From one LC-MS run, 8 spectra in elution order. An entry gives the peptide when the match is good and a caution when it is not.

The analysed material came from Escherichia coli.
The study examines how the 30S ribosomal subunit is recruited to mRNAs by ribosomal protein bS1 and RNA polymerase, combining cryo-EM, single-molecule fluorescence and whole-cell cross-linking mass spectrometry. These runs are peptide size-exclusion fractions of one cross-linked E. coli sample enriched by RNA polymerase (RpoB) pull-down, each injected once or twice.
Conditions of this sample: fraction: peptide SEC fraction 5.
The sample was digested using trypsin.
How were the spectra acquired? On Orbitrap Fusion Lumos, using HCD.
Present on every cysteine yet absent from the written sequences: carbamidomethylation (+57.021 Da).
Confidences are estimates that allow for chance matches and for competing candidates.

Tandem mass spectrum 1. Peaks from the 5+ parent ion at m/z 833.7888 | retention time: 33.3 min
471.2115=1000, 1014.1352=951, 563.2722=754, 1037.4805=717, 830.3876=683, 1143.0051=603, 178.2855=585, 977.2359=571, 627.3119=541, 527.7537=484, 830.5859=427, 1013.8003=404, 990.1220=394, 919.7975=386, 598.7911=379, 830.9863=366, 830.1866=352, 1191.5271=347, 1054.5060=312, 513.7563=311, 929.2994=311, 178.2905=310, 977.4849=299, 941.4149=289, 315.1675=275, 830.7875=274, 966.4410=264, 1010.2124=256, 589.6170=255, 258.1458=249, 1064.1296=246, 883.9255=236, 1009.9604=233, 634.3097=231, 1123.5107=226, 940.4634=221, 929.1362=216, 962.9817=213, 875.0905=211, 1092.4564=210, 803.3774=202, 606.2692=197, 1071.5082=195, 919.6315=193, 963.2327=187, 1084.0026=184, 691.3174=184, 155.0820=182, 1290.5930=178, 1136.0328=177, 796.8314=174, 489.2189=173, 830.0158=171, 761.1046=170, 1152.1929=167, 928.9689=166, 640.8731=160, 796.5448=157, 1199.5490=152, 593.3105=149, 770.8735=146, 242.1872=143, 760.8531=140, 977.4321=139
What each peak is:
| m/z | ion |
|---|---|
| 606.27 | y5 |
| 977.43 | y8 |
| 489.22 | y8(2+) |
| 1092.46 | y9 |
| 1191.53 | y10 |
| 1290.59 | y11 |
| 770.87 | y13(2+) |
| 883.93 | y15(2+) |
| 589.62 | y15(3+) |
| 940.46 | y16(2+) |
| 627.31 | y16(3+) |
| 1071.51 | y18(2+) |
| 1136.03 | y19(2+) |
| 803.38 | y20(3+) |
| 966.44 | y24(3+) |
| 990.12 | y25(3+) |
| 1013.80 | y26(3+) |
| 1037.48 | y27(3+) |
| 941.41 | b8 |
| 471.21 | b8(2+) |
| 1054.51 | b9 |
| 527.75 | b9(2+) |
| 563.27 | b10(2+) |
| 598.79 | b11(2+) |
| 634.31 | b12(2+) |
| 1143.01 | b20(2+) |
| 1199.55 | b21(2+) |
| 258.15 | y2-NH3 |
| 830.19 | p-NH3(5+) |
| 830.39 | p-NH3(5+)+i |
| 830.59 | p-NH3(5+)+2i |
| 830.79 | p-NH3(5+)+3i |
| 1014.14 | y26(3+)+i |
Candidates:
  KPNYHADDIAAACDTLHEFDLPEHLVVDFSHGNCQK picked at isotope +1, probability 0.90

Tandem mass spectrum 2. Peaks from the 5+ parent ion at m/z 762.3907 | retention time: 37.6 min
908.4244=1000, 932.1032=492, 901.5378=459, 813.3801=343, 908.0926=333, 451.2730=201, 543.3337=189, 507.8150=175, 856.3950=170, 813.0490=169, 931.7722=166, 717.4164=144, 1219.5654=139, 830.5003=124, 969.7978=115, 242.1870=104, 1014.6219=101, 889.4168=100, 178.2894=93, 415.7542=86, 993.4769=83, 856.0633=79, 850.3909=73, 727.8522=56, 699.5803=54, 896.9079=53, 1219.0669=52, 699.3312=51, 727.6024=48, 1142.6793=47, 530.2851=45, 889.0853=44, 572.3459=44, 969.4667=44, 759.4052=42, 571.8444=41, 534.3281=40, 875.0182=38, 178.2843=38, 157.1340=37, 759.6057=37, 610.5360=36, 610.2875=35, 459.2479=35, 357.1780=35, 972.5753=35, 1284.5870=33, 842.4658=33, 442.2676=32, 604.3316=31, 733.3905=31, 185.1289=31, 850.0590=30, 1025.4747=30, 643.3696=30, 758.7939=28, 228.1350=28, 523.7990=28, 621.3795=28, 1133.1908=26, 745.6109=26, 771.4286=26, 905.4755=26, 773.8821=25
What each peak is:
| m/z | ion |
|---|---|
| 459.25 | y3 |
| 530.29 | y4 |
| 643.37 | y5 |
| 771.43 | y6 |
| 842.47 | y7 |
| 896.91 | y15(2+) |
| 1025.47 | y17(2+) |
| 1219.57 | y20(2+) |
| 813.38 | y20(3+) |
| 856.40 | y21(3+) |
| 889.42 | y22(3+) |
| 908.42 | y23(3+) |
| 932.10 | y24(3+) |
| 969.80 | y25(3+) |
| 993.48 | y26(3+) |
| 604.33 | b6 |
| 717.42 | b7 |
| 830.50 | b8 |
| 415.75 | b8(2+) |
| 901.54 | b9 |
| 451.27 | b9(2+) |
| 1014.62 | b10 |
| 507.82 | b10(2+) |
| 543.33 | b11(2+) |
| 1142.68 | b12 |
| 571.84 | b12(2+) |
| 621.38 | b13(2+) |
| 442.27 | b9-H2O(2+) |
| 534.33 | b11-H2O(2+) |
| 157.13 | internal LA-CO |
| 185.13 | internal LA |
| 228.14 | internal AGV |
| 357.18 | internal AGVE |
| 572.35 | b12(2+)+i |
Candidates:
  KTSSLSILAIAGVEPYQEKPGEEYMN[Deamidated]EAQLAHFR, probability 0.65
  KTSSLSILAIAGVEPYQEKPGEEYMNEAQLAHFR picked at isotope +1, probability 0.10
  other, probability 0.25

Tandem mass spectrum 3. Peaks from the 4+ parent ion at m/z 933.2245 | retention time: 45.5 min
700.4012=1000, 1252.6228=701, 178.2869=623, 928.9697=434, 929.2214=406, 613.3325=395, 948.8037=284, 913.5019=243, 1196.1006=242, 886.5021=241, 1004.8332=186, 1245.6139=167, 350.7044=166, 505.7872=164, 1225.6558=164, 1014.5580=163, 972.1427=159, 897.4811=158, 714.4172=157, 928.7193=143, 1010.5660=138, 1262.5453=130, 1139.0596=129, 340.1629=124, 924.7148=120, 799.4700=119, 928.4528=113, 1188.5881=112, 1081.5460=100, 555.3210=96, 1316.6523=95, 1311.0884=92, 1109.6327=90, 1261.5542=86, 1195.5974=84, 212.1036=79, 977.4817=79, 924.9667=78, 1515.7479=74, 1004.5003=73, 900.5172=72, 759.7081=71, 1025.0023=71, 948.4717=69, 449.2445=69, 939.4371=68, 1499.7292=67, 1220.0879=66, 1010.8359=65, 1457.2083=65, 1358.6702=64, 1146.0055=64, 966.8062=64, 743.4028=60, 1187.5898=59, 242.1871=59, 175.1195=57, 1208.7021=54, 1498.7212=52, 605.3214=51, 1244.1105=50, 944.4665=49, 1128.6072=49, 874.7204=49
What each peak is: no assignments
Candidates: no peptide assigned

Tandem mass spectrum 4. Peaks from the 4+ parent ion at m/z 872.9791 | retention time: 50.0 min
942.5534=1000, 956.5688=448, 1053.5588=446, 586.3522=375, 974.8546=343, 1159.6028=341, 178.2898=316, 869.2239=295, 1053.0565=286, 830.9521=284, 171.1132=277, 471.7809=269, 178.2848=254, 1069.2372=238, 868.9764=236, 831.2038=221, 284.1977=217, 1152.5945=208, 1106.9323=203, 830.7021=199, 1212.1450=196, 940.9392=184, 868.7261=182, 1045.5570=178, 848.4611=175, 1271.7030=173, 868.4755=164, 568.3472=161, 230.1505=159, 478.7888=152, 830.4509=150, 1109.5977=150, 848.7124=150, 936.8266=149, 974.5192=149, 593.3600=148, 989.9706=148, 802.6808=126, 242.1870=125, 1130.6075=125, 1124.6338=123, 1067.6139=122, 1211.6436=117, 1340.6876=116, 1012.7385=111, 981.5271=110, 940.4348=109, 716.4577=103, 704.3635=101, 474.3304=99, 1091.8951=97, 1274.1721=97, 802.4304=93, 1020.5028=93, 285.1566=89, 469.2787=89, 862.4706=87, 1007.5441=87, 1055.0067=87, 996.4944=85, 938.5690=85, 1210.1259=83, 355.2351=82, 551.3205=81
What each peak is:
| m/z | ion |
|---|---|
| 474.33 | y4 |
| 716.46 | y6 |
| 942.55 | y8 |
| 471.78 | y8(2+) |
| 586.35 | y10(2+) |
| 981.53 | y17(2+) |
| 1053.06 | y18(2+) |
| 1109.60 | y19(2+) |
| 1211.64 | y21(2+) |
| 1340.69 | y23(2+) |
| 936.83 | y24(3+) |
| 974.52 | y25(3+) |
| 1007.54 | y26(3+) |
| 1045.56 | y27(3+) |
| 1069.24 | y28(3+) |
| 1106.93 | y29(3+) |
| 830.45 | y29(4+) |
| 1130.61 | y30(3+) |
| 171.11 | b2 |
| 284.20 | b3 |
| 355.24 | b4 |
| 469.28 | b5 |
| 568.35 | b6 |
| 938.57 | b9 |
| 1067.61 | b10 |
| 1124.63 | b11 |
| 1271.70 | b12 |
| 1159.60 | b21(2+) |
| 1210.13 | b22(2+) |
| 1274.17 | b23(2+) |
| 242.19 | y2-H2O |
| 551.32 | b6-NH3 |
| 868.48 | p-H2O(4+) |
| 868.73 | p-NH3(4+) |
| 230.15 | internal TK |
| 285.16 | internal ANV |
| 830.70 | y29(4+)+i |
| 830.95 | y29(4+)+2i |
| 831.20 | y29(4+)+3i |
| 868.98 | p-NH3(4+)+i |
| 869.22 | p-NH3(4+)+2i |
| 974.85 | y25(3+)+i |
| 1053.56 | y18(2+)+i |
| 1212.15 | y21(2+)+i |
Candidates:
  VAIANVLKEEGFIE[Methyl]DFKVEGDTKPELELTLK, probability 0.75
  VAIANVLKEEGFIEDFKVE[Methyl]GDTKPELELTLK, probability 0.05
  other, probability 0.20

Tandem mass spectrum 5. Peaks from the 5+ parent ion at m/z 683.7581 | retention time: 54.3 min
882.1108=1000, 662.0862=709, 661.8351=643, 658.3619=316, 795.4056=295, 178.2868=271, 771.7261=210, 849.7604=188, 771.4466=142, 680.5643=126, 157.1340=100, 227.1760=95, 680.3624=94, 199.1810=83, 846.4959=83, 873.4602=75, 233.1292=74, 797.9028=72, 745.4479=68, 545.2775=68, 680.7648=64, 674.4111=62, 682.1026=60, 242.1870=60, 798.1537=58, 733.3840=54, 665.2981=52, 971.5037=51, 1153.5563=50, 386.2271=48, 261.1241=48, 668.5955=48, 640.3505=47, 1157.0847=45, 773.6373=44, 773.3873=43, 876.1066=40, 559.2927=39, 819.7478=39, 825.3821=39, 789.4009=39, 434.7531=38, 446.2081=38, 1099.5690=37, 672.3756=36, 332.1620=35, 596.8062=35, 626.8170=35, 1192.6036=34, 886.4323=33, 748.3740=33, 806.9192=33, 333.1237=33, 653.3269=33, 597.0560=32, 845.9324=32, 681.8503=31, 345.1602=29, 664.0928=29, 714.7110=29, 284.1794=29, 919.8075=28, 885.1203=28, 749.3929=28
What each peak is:
| m/z | ion |
|---|---|
| 873.46 | y7 |
| 545.28 | y13(3+) |
| 845.93 | y14(2+) |
| 1099.57 | y19(2+) |
| 733.38 | y19(3+) |
| 1157.08 | y20(2+) |
| 771.73 | y20(3+) |
| 1192.60 | y21(2+) |
| 795.41 | y21(3+) |
| 849.76 | y22(3+) |
| 882.11 | y23(3+) |
| 919.81 | y24(3+) |
| 227.18 | b2 |
| 658.36 | b6 |
| 771.45 | b7 |
| 640.35 | b6-H2O |
| 797.90 | b15-NH3(2+) |
| 199.18 | a2 |
| 233.13 | internal PY-CO |
| 261.12 | internal PY |
| 332.16 | internal PYA |
| 333.12 | internal TCA |
| 345.16 | internal CAL |
| 446.21 | internal TCAL |
Candidates:
  ILVTCALPYAN[Deamidated]GSIHLGHMLEHIQADVWVR, probability 0.85
  other, probability 0.15

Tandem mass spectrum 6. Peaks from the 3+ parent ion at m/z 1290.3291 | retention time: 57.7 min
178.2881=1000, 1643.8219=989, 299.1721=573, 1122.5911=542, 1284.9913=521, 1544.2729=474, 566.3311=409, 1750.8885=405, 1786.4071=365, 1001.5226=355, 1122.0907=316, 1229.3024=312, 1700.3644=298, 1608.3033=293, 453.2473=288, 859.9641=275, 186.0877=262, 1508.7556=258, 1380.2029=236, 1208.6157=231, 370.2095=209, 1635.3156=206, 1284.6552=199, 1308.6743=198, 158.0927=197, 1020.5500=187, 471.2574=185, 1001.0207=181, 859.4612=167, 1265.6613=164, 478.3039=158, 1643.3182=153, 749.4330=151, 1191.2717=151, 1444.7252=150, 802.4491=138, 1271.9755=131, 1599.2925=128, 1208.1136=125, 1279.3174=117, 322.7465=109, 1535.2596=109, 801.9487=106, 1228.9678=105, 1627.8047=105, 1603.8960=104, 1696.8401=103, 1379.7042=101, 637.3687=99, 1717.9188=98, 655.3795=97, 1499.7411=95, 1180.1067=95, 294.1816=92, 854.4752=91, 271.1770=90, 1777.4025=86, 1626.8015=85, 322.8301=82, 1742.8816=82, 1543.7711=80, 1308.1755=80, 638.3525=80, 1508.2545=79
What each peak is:
| m/z | ion |
|---|---|
| 294.18 | y2 |
| 478.30 | y4 |
| 749.43 | y6 |
| 1020.55 | y9 |
| 801.95 | y14(2+) |
| 1717.92 | y15 |
| 859.46 | y15(2+) |
| 1001.02 | y18(2+) |
| 1122.09 | y20(2+) |
| 1208.11 | y22(2+) |
| 1308.18 | y24(2+) |
| 1379.70 | y25(2+) |
| 1508.25 | y27(2+) |
| 1543.77 | y28(2+) |
| 1643.32 | y30(2+) |
| 186.09 | b2 |
| 299.17 | b3 |
| 370.21 | b4 |
| 471.26 | b5 |
| 655.38 | b7 |
| 854.48 | b9 |
| 1626.80 | b16 |
| 1499.74 | y27-NH3(2+) |
| 1535.26 | y28-NH3(2+) |
| 1599.29 | y29-NH3(2+) |
| 1777.40 | y33-NH3(2+) |
| 453.25 | b5-H2O |
| 566.33 | b6-H2O |
| 637.37 | b7-H2O |
| 638.35 | b7-NH3 |
| 1444.73 | b28-H2O(2+) |
| 158.09 | a2 |
| 271.18 | a3 |
| 1284.66 | p-NH3(3+) |
| 802.45 | y14(2+)+i |
| 859.96 | y15(2+)+i |
| 1001.52 | y18(2+)+i |
| 1122.59 | y20(2+)+i |
| 1208.62 | y22(2+)+i |
| 1284.99 | p-NH3(3+)+i |
| 1308.67 | y24(2+)+i |
| 1380.20 | y25(2+)+i |
| 1508.76 | y27(2+)+i |
| 1627.80 | b16+i |
Candidates:
  NALATIAQAQEE[Methyl]SLGDNKPADDLLNLEGVDRDLAFK, probability 0.80
  NALATIAQAQE[Methyl]ESLGDNKPADDLLNLEGVDRDLAFK, probability 0.10

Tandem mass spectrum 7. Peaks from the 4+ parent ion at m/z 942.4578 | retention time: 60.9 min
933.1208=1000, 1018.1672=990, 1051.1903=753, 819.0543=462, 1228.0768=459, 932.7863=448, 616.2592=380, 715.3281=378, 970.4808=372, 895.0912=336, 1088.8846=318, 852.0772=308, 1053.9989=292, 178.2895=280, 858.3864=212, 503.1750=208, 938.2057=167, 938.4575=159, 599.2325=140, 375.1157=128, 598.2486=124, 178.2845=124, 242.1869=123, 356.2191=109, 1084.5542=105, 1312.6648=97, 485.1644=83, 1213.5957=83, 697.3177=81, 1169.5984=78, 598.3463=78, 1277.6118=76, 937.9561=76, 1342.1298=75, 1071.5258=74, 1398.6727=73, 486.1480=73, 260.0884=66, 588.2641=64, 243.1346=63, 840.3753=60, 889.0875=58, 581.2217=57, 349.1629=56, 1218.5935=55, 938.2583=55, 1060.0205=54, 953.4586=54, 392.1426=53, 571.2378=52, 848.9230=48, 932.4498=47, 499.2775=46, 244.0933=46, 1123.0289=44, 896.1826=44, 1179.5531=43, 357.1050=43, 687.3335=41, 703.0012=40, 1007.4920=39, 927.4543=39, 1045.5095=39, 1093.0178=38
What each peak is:
| m/z | ion |
|---|---|
| 1071.53 | y9 |
| 1218.59 | y10 |
| 1054.00 | y17(2+) |
| 703.00 | y17(3+) |
| 1179.55 | y19(2+) |
| 1228.08 | y20(2+) |
| 819.05 | y20(3+) |
| 1277.61 | y21(2+) |
| 852.08 | y21(3+) |
| 1342.13 | y22(2+) |
| 895.09 | y22(3+) |
| 1398.67 | y23(2+) |
| 932.79 | y23(3+) |
| 970.48 | y24(3+) |
| 1018.17 | y25(3+) |
| 1051.19 | y26(3+) |
| 1088.88 | y27(3+) |
| 260.09 | b3 |
| 375.12 | b4 |
| 503.18 | b5 |
| 616.26 | b6 |
| 715.33 | b7 |
| 858.39 | b8 |
| 1084.55 | b10 |
| 1213.60 | b11 |
| 1312.66 | b12 |
| 357.11 | b4-H2O |
| 485.16 | b5-H2O |
| 486.15 | b5-NH3 |
| 598.25 | b6-H2O |
| 599.23 | b6-NH3 |
| 697.32 | b7-H2O |
| 840.38 | b8-H2O |
| 953.46 | b9-H2O |
| 588.26 | a6 |
| 687.33 | a7 |
| 937.96 | p-H2O(4+) |
| 938.21 | p-NH3(4+) |
| 243.13 | internal VE[Methyl] |
| 244.09 | internal DQ |
| 349.16 | internal PNH |
| 356.22 | internal LVE[Methyl] |
| 499.28 | internal E[Methyl]IIE |
| 933.12 | y23(3+)+i |
| 938.46 | p-NH3(4+)+i |
Candidates:
  SGDDQLVE[Methyl]IIEVPNHPWFVACQFHPEFTSTPR, probability 0.40
  other, probability 0.60

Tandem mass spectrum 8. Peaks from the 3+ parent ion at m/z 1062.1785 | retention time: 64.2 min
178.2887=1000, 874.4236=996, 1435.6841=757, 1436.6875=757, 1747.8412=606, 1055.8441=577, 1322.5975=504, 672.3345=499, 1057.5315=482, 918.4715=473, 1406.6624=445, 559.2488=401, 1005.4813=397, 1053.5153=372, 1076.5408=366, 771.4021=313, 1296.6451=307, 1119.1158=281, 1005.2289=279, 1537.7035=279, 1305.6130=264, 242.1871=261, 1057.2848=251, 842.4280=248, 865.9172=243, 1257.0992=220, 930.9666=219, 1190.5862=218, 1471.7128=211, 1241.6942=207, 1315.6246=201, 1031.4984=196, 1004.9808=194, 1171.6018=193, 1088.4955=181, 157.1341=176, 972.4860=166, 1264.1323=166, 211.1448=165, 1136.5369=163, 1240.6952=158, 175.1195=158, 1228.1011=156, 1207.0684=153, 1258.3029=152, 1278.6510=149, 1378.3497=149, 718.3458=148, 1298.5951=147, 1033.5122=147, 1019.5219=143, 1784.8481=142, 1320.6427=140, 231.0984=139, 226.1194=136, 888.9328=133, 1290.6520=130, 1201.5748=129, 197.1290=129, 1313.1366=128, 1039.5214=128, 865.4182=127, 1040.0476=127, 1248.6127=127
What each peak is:
| m/z | ion |
|---|---|
| 175.12 | y1 |
| 972.49 | y8 |
| 1305.61 | y11 |
| 1406.66 | y12 |
| 1031.50 | y17(2+) |
| 1320.64 | y22(2+) |
| 888.93 | b14(2+) |
| 1298.60 | b21(2+) |
| 1055.84 | p-NH3(3+) |
Candidates:
  FEEHLQHEAEERLQTM[Oxidation]VSHFTIDPSR picked at isotope +2, probability 0.70
  other, probability 0.30